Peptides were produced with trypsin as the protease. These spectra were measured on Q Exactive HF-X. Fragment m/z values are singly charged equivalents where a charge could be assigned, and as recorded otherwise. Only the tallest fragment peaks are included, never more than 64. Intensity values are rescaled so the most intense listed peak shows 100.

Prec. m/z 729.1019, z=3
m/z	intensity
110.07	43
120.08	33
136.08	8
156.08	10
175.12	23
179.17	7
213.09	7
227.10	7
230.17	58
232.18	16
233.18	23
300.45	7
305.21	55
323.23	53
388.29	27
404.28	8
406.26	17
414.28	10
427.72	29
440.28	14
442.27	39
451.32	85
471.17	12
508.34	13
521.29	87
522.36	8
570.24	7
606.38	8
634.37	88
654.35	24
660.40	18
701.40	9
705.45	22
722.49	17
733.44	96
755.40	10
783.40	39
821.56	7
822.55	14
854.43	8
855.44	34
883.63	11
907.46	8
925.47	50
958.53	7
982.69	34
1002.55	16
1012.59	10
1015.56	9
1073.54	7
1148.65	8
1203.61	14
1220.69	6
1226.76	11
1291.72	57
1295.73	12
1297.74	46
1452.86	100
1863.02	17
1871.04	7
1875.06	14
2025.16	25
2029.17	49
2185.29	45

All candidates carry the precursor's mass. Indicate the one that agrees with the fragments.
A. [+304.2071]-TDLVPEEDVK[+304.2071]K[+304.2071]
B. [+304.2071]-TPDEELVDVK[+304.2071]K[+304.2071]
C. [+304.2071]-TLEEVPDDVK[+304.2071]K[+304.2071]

A - [+304.2071]-TDLVPEEDVK[+304.2071]K[+304.2071].

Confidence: near certain
Assignments: 305.21 [tag ion]; 406.26 [b1]; 451.32 [y1]; 471.17 [PEED internal]; 521.29 [b2]; 570.24 [PEEDV internal]; 606.38 [a3]; 634.37 [b3]; 705.45 [a4]; 733.44 [b4]; 883.63 [y2]; 982.69 [y3]; 1002.55 [PEEDVK[+304.2071] internal]; 1203.61 [b8]; 1226.76 [y5]; 1452.86 [y7]; 2185.29 [prec]